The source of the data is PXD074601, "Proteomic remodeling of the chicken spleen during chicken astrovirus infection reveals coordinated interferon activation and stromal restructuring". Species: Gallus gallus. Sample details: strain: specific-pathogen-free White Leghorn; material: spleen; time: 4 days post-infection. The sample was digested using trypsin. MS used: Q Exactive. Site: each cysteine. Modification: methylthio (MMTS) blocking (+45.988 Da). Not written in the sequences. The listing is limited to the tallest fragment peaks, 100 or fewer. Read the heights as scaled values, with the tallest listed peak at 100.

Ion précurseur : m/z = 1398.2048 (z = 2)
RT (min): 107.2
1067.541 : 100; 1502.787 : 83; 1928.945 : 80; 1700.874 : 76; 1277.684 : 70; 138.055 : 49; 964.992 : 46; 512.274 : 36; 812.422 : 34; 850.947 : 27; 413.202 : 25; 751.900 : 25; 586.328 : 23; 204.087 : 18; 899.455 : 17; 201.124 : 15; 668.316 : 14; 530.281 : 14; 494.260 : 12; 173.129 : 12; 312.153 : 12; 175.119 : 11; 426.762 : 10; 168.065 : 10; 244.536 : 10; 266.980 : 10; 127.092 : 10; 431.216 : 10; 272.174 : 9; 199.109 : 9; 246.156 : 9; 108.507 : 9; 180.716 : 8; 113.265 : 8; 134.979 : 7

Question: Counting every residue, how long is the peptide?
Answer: It contains 27 residues.

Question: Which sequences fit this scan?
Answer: SLETVYSSPMPTPQPLPASPEPTAAAR
Confidence in the match: firm, 99%

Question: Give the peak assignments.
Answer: 1067.541 = y11; 1502.787 = y15; 1700.874 = y17; 1277.684 = y13; 964.992 = y19 2+; 512.274 = b5-H2O; 812.422 = y8; 850.947 = y17 2+; 413.202 = b4-H2O; 751.900 = y15 2+; 586.328 = y6; 899.455 = y9; 201.124 = b2; 530.281 = b5; 173.129 = a2; 312.153 = b3-H2O; 175.119 = y1; 431.216 = b4; 199.109 = internal PT; 246.156 = y2

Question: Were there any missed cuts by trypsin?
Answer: Zero missed sites.

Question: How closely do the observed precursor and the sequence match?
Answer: The computed m/z is 1398.1996; the error is therefore +3.7 ppm.

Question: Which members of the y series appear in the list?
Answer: y1, y2, y6, y8, y9, y11, y13, y15, y17 and y19.

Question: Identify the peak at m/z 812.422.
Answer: The annotation at m/z 812.422 is y8, which stands for the last 8 residues (PEPTAAAR), charge 1+.